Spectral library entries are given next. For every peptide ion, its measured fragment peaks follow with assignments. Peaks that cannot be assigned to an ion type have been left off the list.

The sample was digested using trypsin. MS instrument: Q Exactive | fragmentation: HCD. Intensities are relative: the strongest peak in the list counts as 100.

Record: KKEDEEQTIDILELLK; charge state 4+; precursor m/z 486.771
147.113 44 y_1
187.145 20 y_3^2
201.124 45 int. ID-CO
215.139 35 int. TI
229.118 24 int. ID
243.135 70 int. LE
260.197 67 y_2
342.202 25 int. IDI
356.220 48 int. ILE
373.281 46 y_3
443.249 15 int. TIDI
444.207 32 b_7^2
471.245 30 int. DILE
484.314 22 y_4-H2O
494.733 65 b_8^2
501.269 15 b_4
502.326 100 y_4
599.792 15 b_10-H2O^2
608.793 39 b_10^2
615.406 89 y_5
728.495 21 y_6
759.346 23 b_6
843.524 59 y_7
887.406 22 b_7
988.470 28 b_8
1216.571 26 b_10
Conf.: confident